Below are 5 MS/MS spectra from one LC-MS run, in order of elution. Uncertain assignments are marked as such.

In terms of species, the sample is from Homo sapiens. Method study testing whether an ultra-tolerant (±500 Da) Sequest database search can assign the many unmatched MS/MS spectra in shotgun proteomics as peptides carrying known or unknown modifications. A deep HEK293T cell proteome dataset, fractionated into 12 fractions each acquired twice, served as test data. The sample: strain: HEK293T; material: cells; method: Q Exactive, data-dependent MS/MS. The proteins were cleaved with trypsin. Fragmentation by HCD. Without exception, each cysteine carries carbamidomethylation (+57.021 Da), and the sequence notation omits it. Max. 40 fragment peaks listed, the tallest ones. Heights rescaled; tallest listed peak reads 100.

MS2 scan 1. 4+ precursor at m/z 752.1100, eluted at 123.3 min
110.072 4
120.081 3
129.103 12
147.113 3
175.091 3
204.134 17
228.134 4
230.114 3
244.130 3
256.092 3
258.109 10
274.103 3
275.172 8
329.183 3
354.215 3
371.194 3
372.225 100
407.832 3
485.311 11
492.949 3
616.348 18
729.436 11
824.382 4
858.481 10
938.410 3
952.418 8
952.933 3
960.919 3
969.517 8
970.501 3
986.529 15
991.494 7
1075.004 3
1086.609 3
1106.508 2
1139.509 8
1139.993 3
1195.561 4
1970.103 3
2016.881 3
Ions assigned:
- 110.072: immonium H
- 120.081: immonium F
- 129.103: y1-H2O
- 147.113: y1
- 204.134: y2
- 228.134: internal-VQ
- 230.114: internal-QE-CO
- 256.092: internal-N[+0.9840]GT-H2O
- 258.109: internal-QE
- 274.103: internal-N[+0.9840]GT
- 275.172: y3
- 329.183: internal-TVQ
- 354.215: y4-H2O
- 371.194: internal-QEI
- 372.225: y4
- 485.311: y5
- 616.348: y6
- 729.436: y7
- 824.382: b17++
- 858.481: y8
- 952.418: b20-NH3++
- 960.919: b20++
- 969.517: y9-NH3
- 986.529: y9
- 991.494: b10
- 1106.508: b11
- 1195.561: b24++
Possible identities: {"GRGGPPGQFHDNANGGQN[+0.9840]GTVQEIMIPAGK": "70%", "GRGGPPGQFHDNAN[+0.9840]GGQNGTVQEIMIPAGK": "15%"}
The site of the modification is ambiguous.

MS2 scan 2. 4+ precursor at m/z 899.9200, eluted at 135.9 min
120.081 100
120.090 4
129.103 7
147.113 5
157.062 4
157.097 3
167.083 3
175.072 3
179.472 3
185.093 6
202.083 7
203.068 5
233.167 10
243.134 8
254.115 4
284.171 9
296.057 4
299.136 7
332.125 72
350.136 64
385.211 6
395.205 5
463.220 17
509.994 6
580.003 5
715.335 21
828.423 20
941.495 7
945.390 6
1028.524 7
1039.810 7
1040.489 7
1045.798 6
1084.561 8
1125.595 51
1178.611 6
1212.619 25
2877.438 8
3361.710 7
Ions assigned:
- 120.081: immonium F
- 129.103: y1-H2O
- 147.113: y1
- 157.097: internal-SP-CO
- 167.083: internal-SP-H2O
- 175.072: a2
- 185.093: internal-SP
- 202.083: internal-NS
- 203.068: b2
- 243.134: internal-IE
- 284.171: y2
- 299.136: internal-PNS
- 332.125: b3-H2O
- 350.136: b3
- 385.211: internal-SPSI
- 395.205: y3-H2O
- 463.220: b4
- 715.335: y6
- 828.423: y7
- 941.495: y8
- 1028.524: y9
- 1125.595: y10
- 1212.619: y11
Possible identities: {"DSFIENSSSNCTSGSSKPNSPSISPSILSNTEHK via the M+1 peak": "90%"}
Chemical formula: C147H235N43O60S; Intensity explained: 83%

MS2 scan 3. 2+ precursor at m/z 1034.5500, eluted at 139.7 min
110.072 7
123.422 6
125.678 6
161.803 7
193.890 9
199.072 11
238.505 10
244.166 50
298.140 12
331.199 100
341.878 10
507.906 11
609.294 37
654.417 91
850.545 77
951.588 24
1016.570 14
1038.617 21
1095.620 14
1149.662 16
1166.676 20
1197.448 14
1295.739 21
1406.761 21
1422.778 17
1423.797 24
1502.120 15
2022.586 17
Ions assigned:
- 244.166: y2
- 331.199: y3
- 654.417: y6
- 850.545: y8
- 951.588: y9
- 1038.617: y10
- 1149.662: y11-NH3
- 1166.676: y11
- 1295.739: y12
- 1406.761: y13-NH3
- 1423.797: y13
Possible identities: {"ELSESVQQ[+0.9840]QSTPVPLISPK": "95%"}
Chemical formula: C90H150N22O33; Intensity explained: 68%

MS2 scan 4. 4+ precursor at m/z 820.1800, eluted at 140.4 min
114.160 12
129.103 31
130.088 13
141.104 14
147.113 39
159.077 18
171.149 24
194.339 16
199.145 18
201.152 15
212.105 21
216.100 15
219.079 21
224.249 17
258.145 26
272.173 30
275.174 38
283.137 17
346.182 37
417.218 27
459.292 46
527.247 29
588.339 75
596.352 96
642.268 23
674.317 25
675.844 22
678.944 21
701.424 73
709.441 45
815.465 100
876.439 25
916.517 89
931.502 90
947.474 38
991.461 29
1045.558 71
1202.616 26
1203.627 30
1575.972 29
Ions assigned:
- 129.103: b2++
- 130.088: y1-NH3
- 147.113: y1
- 159.077: internal-SA
- 212.105: internal-NP
- 216.100: internal-TN
- 258.145: y2-NH3
- 275.174: y2
- 459.292: y4
- 527.247: internal-PDGSAV
- 588.339: y5
- 701.424: y6
- 815.465: y7
- 916.517: y8
- 1045.558: y9
- 1203.627: y11
Possible identities: {"KKPTPIQLNPAPDGSAVN[+0.9840]GTSSAETNLEALQK": "70%", "KKPTPIQLN[+0.9840]PAPDGSAVNGTSSAETNLEALQK": "10%", "KKPTPIQ[+0.9840]LNPAPDGSAVNGTSSAETNLEALQK": "5%"}
The site of the modification is ambiguous.

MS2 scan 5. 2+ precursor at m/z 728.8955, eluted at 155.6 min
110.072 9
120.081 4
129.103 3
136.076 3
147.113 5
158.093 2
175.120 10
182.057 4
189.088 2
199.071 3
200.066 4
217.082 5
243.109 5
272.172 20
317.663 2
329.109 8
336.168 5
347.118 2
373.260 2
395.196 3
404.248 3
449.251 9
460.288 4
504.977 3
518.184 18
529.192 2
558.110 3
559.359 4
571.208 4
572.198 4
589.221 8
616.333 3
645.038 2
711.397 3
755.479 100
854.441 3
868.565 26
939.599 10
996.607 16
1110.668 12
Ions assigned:
- 158.093: y1-NH3
- 175.120: y1
- 189.088: internal-SE-CO
- 199.071: internal-SE-H2O
- 200.066: b2-H2O
- 217.082: internal-SE
- 243.109: internal-NGA
- 329.109: b3-H2O
- 347.118: b3
- 373.260: y3
- 460.288: y4
- 518.184: b5
- 559.359: y5
- 571.208: b6-H2O
- 572.198: b6-NH3
- 589.221: b6
- 755.479: y7
- 868.565: y8
- 939.599: y9
- 996.607: y10
- 1110.668: y11
Possible identities: {"[+43.0058]-SSENGALPVVSVVR": "99%"}
Chemical formula: C61H105N19O22; Intensity explained: 74%